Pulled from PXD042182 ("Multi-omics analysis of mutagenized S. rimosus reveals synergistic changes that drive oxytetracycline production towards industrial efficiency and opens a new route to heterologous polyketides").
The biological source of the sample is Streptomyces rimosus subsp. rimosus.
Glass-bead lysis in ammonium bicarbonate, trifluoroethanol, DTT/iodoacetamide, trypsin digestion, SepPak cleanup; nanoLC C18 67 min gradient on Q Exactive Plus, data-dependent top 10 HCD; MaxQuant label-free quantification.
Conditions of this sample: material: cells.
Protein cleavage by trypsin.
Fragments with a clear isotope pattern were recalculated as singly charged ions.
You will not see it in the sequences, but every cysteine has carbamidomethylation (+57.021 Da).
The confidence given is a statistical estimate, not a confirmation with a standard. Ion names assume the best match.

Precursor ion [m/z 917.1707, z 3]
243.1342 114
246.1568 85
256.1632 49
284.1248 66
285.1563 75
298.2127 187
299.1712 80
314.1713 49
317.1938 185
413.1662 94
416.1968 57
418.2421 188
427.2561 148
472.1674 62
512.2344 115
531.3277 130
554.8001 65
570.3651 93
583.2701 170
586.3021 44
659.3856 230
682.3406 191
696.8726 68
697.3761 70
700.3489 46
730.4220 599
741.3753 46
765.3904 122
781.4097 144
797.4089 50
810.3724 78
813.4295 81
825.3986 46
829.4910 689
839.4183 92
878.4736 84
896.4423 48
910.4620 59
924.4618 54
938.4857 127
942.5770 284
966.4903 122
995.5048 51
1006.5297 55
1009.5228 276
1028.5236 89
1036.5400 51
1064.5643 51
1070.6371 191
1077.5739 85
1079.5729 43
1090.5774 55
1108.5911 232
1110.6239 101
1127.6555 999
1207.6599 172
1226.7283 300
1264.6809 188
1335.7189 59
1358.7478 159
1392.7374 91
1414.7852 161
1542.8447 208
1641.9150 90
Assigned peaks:
246.1568,y2 +AR
317.1938,y3 +A
418.2421,y4 +T
531.3277,y5 +I
659.3856,y6 +Q
730.4220,y7 +A
829.4910,y8 +V
942.5770,y9 +L
1070.6371,y10 +Q
1127.6555,y11 +G
1226.7283,y12 +V
1414.7852,y14 +GM
1542.8447,y16 +GA
1641.9150,y17 +V
298.2127,b3 +ALL
427.2561,b4 +E
839.4183,b8
938.4857,b9 +V
1009.5228,b10 +A
1108.5911,b11 +V
1207.6599,b12 +V
1264.6809,b13 +G
1335.7189,b14 +A
1392.7374,b15 +G
1110.6239,y11-NH3
1090.5774,b11-H2O
243.1342,int(LE)
284.1248,int(PAD)
285.1563,int(VGQ)
299.1712,int(GQL)
413.1662,int(EPAD)
416.1968,int(MVGQ)
512.2344,int(PADEV)
583.2701,int(PADEVA)
Peptide call: ALLEPADEVAVVGAGMVGQLVAQITAAR
P(correct): 0.99
Competing matches: none
Precursor mass error: +2.1 ppm
Cleavages seen: 21 of 27
Protein match: Sorbitol dehydrogenase (gutB1, A0ABY3ZH23)
Location: 156-183
Taxon: Streptomyces rimosus